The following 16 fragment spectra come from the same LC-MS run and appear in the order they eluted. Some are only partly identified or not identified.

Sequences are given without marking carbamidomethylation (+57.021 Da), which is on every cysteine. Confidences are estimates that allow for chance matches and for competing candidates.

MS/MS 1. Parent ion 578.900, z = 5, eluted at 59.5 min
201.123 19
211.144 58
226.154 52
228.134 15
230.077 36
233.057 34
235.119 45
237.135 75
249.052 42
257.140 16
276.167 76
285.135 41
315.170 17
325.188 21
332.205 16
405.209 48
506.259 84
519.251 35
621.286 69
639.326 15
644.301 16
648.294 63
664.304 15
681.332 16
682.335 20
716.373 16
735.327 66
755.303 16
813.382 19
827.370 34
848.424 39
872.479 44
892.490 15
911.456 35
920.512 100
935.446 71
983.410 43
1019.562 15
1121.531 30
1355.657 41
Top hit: AVPLNASKQDGPMPKPHSVSLNDTETR via the M+1 peak (prob. 85%)
Protein: Vesicle-associated membrane protein-associated protein A (VAPA, Q9P0L0)
Annotated peaks:
506.259: y4
276.167: y2
935.446: y8
621.286: y5
735.327: y6
405.209: y3
1355.657: y12
848.424: y7
1121.531: y10
325.188: internal-PLN
892.490: b9-17

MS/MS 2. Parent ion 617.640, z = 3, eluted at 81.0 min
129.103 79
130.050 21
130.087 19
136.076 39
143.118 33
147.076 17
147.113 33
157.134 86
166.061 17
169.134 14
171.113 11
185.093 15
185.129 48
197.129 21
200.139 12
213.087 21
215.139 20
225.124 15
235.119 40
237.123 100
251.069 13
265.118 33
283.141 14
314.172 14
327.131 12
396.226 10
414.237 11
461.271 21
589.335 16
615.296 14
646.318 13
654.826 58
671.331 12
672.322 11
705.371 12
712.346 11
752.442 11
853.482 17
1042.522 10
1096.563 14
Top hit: ALELDPDNETYKSNLK via the M+1 peak (prob. 90%)
Protein: Small glutamine-rich tetratricopeptide repeat-containing protein alpha (SGTA, O43765)
Annotated peaks:
157.134: a2
129.103: y1-18
654.826: y11^2
185.129: b2
136.076: imm(Y)
147.113: y1
461.271: y4
130.087: y1-17
853.482: y7
314.172: b3
1096.563: y9
646.318: y11-17^2
327.131: internal-PDN
712.346: y12^2
752.442: y6

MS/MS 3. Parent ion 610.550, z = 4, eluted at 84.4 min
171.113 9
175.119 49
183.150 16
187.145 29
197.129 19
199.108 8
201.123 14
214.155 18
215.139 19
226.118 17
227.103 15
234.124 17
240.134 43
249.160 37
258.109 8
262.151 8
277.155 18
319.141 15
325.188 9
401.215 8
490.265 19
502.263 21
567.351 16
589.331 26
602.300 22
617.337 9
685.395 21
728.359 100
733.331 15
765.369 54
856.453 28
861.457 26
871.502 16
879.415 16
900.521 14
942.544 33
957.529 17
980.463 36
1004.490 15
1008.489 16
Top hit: AGEIKGFTGIDSDYEKPETPER (prob. 90%)
Protein: Bifunctional 3'-phosphoadenosine 5'-phosphosulfate synthase 2 (PAPSS2, O95340)
Annotated peaks:
728.359: y6
175.119: y1
856.453: y7
861.457: b9
502.263: y4
733.331: y12^2
401.215: y3
258.109: b3

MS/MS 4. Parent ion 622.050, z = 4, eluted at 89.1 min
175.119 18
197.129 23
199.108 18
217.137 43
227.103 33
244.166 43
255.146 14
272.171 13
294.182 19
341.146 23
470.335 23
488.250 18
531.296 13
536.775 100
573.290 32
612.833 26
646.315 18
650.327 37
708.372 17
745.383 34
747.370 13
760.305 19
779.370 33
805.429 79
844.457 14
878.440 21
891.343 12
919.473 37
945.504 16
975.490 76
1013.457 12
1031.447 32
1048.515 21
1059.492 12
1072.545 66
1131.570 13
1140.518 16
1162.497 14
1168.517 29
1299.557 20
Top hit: LMENMRNDIASHPPVEGSYAPR via the M+1 peak (prob. 80%); LMENMRN(+0.98)DIASHPPVEGSYAPR (prob. 5%)
Protein: Staphylococcal nuclease domain-containing protein 1 (SND1, Q7KZF4)
Annotated peaks (first sequence):
536.775: y10^2
975.490: y9
1072.545: y10
217.137: a2
650.327: y6
779.370: y7
878.440: y8
294.182: internal-PPV
488.250: y9^2
175.119: y1
255.146: y2-17
272.171: y2

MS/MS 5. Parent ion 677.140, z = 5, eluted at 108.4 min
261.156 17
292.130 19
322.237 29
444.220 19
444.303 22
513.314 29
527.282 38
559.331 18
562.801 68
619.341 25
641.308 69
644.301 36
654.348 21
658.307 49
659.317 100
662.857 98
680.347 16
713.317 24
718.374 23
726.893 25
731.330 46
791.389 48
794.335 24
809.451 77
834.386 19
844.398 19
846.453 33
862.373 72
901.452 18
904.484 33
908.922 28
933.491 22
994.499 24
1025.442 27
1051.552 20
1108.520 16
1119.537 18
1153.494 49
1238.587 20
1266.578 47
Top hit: SRAEAESMYQIKYEELQSLAGKHGDDLRR via the M+1 peak (prob. 85%)
Protein: Keratin, type II cytoskeletal 8 (KRT8, P05787)
Annotated peaks:
662.857: y12^2
862.373: b8
562.801: y10^2
1153.494: b10
1266.578: b11
731.330: b7
527.282: y9^2
644.301: b6
1025.442: b9
726.893: y13^2
619.341: y11^2
713.317: b7-18
718.374: y13-17^2
444.303: y3
654.348: y12-17^2
1238.587: a11
444.220: b4
292.130: internal-YQ
559.331: y4

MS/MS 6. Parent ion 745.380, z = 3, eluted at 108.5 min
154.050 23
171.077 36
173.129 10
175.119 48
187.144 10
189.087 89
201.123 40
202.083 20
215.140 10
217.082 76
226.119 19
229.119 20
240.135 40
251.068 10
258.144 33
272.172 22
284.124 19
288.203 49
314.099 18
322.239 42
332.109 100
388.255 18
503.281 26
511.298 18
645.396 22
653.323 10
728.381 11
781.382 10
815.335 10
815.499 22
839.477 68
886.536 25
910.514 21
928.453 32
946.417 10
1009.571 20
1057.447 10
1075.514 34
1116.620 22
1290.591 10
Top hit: SEDLDNSIDKTEAGIKELQK via the M+1 peak (prob. 90%)
Protein: Structural maintenance of chromosomes protein 3 (SMC3, Q9UQE7)
Annotated peaks:
332.109: b3
189.087: a2
217.082: b2
258.144: y2-17
886.536: y8
815.499: y7
645.396: y5
1116.620: y10
388.255: y3
314.099: b3-18

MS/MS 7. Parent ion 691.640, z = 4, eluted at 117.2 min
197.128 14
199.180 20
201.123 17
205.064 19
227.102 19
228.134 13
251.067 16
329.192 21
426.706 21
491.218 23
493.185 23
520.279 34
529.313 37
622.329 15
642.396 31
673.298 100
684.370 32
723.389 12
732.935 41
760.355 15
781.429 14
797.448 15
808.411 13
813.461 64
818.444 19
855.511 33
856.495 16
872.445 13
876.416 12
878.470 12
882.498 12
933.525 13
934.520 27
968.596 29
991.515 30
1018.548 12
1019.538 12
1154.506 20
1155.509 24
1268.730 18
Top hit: AAQKADVLTTGAGNPVGDKLNVITVGPR via the M+1 peak (prob. 90%)
Protein: Catalase (CAT, P04040)
Annotated peaks:
732.935: y14^2
529.313: y5
520.279: b11-17^2
855.511: y8
684.370: b7
642.396: y6
968.596: y9
329.192: y3
1268.730: y12
797.448: b8
882.498: y18^2

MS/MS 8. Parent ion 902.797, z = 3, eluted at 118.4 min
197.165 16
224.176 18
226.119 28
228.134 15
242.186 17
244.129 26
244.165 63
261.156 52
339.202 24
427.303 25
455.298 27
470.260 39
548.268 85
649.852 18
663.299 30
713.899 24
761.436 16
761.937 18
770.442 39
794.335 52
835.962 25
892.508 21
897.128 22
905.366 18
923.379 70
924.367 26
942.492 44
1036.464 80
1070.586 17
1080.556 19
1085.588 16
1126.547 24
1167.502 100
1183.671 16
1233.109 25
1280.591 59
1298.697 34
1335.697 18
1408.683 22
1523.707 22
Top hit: KLNVTEQEKIDKLMIEMDGTENK (prob. 99%)
Protein: Alpha-enolase (ENO1, P06733)
Annotated peaks:
1167.502: y10
548.268: y5
1036.464: y9
923.379: y8
1280.591: y11
261.156: y2
794.335: y7
942.492: b8
770.442: b13^2
1298.697: b11
663.299: y6
455.298: b4
244.129: y2-17
427.303: a4
1233.109: y21^2
835.962: b14^2
1126.547: y19^2
713.899: b12^2
339.202: b3-17
897.128: parent-17^3
1523.707: y13
1408.683: y12
892.508: b15^2
649.852: b11^2
224.176: b2-18
905.366: y8-18
761.937: b13-18^2+i
242.186: b2
1070.586: b9
761.436: b13-18^2
1183.671: b10
228.134: internal-LN

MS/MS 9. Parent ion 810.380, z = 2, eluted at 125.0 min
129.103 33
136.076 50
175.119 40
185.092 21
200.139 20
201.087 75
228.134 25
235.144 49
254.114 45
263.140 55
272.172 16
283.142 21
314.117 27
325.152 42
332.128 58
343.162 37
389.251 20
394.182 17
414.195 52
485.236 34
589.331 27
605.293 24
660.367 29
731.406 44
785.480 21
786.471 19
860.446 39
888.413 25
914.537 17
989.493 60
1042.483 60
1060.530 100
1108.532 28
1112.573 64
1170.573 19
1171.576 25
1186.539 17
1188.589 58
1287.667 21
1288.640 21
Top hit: EAMVQAEEAAAEITR via the M+1 peak (prob. 90%)
Protein: Nucleolar protein 56 (NOP56, O00567)
Annotated peaks:
1060.530: y10
201.087: b2
989.493: y9
1188.589: y11
332.128: b3
731.406: y7
175.119: y1
860.446: y8
343.162: internal-EAAA
660.367: y6
314.117: b3-18
589.331: y5
228.134: internal-VQ
1171.576: y11-18+i
1287.667: y12
389.251: y3
200.139: internal-VQ-28
1170.573: y11-18

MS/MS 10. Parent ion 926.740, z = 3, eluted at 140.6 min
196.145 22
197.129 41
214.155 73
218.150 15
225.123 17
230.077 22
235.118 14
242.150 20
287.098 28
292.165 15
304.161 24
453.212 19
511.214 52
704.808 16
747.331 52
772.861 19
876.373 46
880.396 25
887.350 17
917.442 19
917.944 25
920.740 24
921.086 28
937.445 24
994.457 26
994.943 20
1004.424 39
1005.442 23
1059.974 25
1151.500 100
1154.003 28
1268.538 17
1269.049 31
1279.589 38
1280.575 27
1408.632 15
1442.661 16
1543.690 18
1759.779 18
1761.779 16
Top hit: QIGGDGMMDITDTYKFQEGQEEER via the M+1 peak (prob. 90%)
Protein: Coagulation factor XIII A chain (F13A1, P00488)
Annotated peaks:
1151.500: y9
214.155: a2
747.331: y6
511.214: b6-17
876.373: y7
1004.424: y8
1279.589: y10
1269.049: y22^2+i
287.098: internal-GGDG
1154.003: y19^2
994.457: y16^2
880.396: y14^2
1059.974: y17^2
304.161: y2
920.740: parent-17^3
230.077: internal-GGD
242.150: b2
453.212: b5-18
1759.779: y14
1543.690: y12
225.123: b2-17
1268.538: y22^2
887.350: b9-18
1442.661: y11
292.165: internal-YK

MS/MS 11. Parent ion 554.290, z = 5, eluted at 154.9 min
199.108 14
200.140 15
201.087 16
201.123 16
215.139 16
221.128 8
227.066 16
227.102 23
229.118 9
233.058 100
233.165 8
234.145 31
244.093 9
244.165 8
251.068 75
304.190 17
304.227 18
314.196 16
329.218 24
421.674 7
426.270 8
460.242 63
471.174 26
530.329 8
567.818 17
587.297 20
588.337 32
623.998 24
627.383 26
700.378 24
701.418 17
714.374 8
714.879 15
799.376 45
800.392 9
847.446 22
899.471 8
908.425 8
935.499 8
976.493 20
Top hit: KSLPEEDVAEIQHAEEFLIKPESK via the M+1 peak (prob. 90%)
Protein: H/ACA ribonucleoprotein complex subunit DKC1 (DKC1, O60832)
Annotated peaks:
460.242: y4
799.376: b7
588.337: y5
234.145: y2
471.174: internal-PEED
329.218: b3
701.418: y6
714.879: y12^2+i
199.108: b2-17
899.471: y15^2
426.270: b4
714.374: y12^2

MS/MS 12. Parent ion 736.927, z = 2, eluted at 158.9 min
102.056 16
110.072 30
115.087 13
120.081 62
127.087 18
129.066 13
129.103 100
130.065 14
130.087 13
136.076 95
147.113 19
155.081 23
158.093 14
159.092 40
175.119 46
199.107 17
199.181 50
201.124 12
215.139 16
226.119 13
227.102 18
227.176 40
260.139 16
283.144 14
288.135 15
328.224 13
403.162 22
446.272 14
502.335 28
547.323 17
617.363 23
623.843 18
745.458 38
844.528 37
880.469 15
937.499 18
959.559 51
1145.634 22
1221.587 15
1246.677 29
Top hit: LLTWDVKDTLLR (prob. 99%)
Protein: Haloacid dehalogenase-like hydrolase domain-containing protein 3 (HDHD3, Q9BSH5)
Annotated peaks:
959.559: y8
199.181: a2
175.119: y1
227.176: b2
159.092: imm(W)
745.458: y6
844.528: y7
1246.677: y10
502.335: y4
617.363: y5
403.162: internal-TWD
1145.634: y9
623.843: y10^2
215.139: internal-LT
260.139: internal-TW-28
288.135: internal-TW
158.093: y1-17
328.224: b3

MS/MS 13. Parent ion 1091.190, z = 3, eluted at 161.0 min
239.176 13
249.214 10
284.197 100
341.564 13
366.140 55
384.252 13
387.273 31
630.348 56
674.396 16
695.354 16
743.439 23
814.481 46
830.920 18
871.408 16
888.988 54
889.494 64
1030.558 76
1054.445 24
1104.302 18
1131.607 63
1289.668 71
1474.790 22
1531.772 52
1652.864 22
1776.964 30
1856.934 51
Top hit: AVLASMDNENMHTPDIGGQGTTSEAIQDVIR via the M+1 peak (prob. 85%)
Protein: Isocitrate dehydrogenase [NAD] subunit gamma, mitochondrial (IDH3G, P51553)
Annotated peaks:
284.197: b3
1030.558: y9
1289.668: y12
1131.607: y10
630.348: y5
1531.772: y15
1856.934: y18
814.481: y7
387.273: y3
743.439: y6

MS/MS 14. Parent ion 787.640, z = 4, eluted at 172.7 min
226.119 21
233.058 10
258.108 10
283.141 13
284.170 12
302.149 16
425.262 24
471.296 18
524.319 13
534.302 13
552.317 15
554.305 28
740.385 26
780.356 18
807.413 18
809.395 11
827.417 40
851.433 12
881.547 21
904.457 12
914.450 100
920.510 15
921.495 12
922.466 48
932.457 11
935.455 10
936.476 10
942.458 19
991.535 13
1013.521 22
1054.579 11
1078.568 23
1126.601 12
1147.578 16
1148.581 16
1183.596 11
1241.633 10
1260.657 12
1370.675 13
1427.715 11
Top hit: LTLSHPSDAPQIQEMKEDLVSSWEHIR via the M+1 peak (prob. 70%); LTLSHPSDAPQIQ(+0.98)EMKEDLVSSWEHIR (prob. 20%)
Protein: Spectrin alpha chain, erythrocytic 1 (SPTA1, P02549)
Annotated peaks (first sequence):
914.450: y7
922.466: b9
827.417: y6
554.305: y4
740.385: y5
425.262: y3
1013.521: y8
226.119: internal-PQ
1148.581: y19^2
1147.578: b11
552.317: b5
524.319: a5
1370.675: y11
534.302: b5-18
1126.601: y9
851.433: b8
1260.657: b12
904.457: b9-18
258.108: internal-QE
1241.633: y10
935.455: y15-17^2

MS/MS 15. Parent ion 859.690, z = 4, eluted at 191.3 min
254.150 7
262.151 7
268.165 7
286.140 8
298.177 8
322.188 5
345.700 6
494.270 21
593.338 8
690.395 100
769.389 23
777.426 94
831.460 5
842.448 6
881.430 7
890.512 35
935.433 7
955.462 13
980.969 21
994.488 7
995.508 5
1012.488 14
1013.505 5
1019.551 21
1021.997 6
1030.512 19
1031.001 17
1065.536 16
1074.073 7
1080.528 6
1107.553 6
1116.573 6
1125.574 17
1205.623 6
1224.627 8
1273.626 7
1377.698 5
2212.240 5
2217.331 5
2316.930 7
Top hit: AHTTSTGLWGLVNNAGHNEVVADAELSPVATFR via the M+1 peak (prob. 85%)
Protein: 11-beta-hydroxysteroid dehydrogenase type 2 (HSD11B2, P80365)
Annotated peaks:
690.395: y6
777.426: y7
890.512: y8
769.389: b8
1019.551: y9
494.270: y4
980.969: b19^2
1030.512: b20^2
1125.574: b11
1012.488: b10
955.462: b9
286.140: internal-VAD
593.338: y5
298.177: internal-LSP
1224.627: b12
268.165: internal-PVA
994.488: b10-18
1205.623: y11
1021.997: b20-17^2
345.700: y6^2
1107.553: b11-18
322.188: y2

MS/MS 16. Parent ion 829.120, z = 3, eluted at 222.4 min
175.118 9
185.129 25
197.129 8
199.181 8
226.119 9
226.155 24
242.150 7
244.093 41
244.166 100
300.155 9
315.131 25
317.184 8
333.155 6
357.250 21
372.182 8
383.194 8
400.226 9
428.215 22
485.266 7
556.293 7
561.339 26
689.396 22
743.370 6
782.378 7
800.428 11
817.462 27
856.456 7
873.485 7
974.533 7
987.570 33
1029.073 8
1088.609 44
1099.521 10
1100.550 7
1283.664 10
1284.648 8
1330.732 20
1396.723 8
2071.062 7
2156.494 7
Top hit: IADQLEELNKELTGIQQGFLPK via the M+1 peak (prob. 90%)
Protein: BAG family molecular chaperone regulator 1 (BAG1, Q99933)
Annotated peaks:
244.166: y2
1088.609: y10
244.093: internal-DQ
987.570: y9
817.462: y7
561.339: y5
315.131: internal-ADQ
185.129: b2
226.155: y2-18
428.215: b4
689.396: y6
357.250: y3
1330.732: y12
800.428: y7-17
1283.664: b11
300.155: b3
1029.073: y18^2
1396.723: b12
242.150: internal-QL
333.155: internal-QGF

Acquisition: The sample derives from Homo sapiens. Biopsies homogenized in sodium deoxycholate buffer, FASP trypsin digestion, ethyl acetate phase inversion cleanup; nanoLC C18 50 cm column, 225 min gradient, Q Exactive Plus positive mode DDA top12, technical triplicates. Recorded for this sample: material: colon mucosa biopsy (sigmoid); clinical group: ulcerative colitis (non-inflamed tissue); method: nanoLC C18, Q Exactive Plus, positive DDA, label-free. Protease used: trypsin. Method used for fragmentation: HCD.